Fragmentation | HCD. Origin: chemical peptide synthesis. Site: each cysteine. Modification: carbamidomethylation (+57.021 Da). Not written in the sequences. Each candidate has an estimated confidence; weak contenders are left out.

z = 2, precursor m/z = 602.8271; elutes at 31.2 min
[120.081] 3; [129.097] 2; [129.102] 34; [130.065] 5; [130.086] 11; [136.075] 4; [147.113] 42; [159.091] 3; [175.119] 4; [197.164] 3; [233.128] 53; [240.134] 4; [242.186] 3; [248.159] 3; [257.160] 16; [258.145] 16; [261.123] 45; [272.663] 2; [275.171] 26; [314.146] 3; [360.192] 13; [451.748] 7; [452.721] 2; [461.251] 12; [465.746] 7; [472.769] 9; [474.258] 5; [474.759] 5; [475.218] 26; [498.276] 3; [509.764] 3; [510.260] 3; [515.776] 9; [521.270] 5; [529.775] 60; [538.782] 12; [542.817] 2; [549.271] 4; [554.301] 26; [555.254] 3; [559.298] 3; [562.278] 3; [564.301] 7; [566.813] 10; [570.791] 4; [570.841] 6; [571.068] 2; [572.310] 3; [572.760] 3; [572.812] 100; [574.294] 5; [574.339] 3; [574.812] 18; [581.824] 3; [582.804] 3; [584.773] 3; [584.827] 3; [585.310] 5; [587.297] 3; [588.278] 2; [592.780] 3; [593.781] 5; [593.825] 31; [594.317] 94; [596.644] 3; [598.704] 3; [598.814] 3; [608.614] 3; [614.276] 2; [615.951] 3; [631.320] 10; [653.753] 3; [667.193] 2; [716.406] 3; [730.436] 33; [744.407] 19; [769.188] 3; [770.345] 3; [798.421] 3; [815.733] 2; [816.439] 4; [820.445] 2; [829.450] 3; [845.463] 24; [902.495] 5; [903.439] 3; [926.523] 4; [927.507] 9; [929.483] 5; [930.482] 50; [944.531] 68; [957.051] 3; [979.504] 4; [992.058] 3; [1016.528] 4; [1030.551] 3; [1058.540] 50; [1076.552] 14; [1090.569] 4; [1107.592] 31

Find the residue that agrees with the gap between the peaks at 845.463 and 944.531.
gap=99.068; residue=valine (V); residue mass=99.068

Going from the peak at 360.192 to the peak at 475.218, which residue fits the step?
Between the peaks lies a gap of 115.026, matching aspartate (D), for which the residue mass is 115.027.

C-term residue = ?
Lysine [K].

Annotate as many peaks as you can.
147.11 is y1 +K; 275.17 is y2 +Q; 461.25 is y3 +W; 574.34 is y4 +L; 730.44 is y5 +R; 845.46 is y6 +D; 944.53 is y7 +V; 472.77 is y7²⁺; 1107.59 is y8 +Y; 554.30 is y8²⁺; 261.12 is b2 +PY; 360.19 is b3 +V; 475.22 is b4 +D; 631.32 is b5 +R; 744.41 is b6 +L; 930.48 is b7 +W; 465.75 is b7²⁺; 1058.54 is b8 +Q; 529.78 is b8²⁺; 129.10 is y1-H2O; 130.09 is y1-NH3; 257.16 is y2-H2O; 258.15 is y2-NH3; 926.52 is y7-H2O; 927.51 is y7-NH3; 1090.57 is y8-NH3; 233.13 is a2; 716.41 is a6; 1030.55 is a8; 593.83 is p-H2O²⁺; 594.32 is p-NH3²⁺; 136.08 is Y immonium; 159.09 is W immonium

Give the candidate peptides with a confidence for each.
PYVDRLWQK
ID confidence: near certain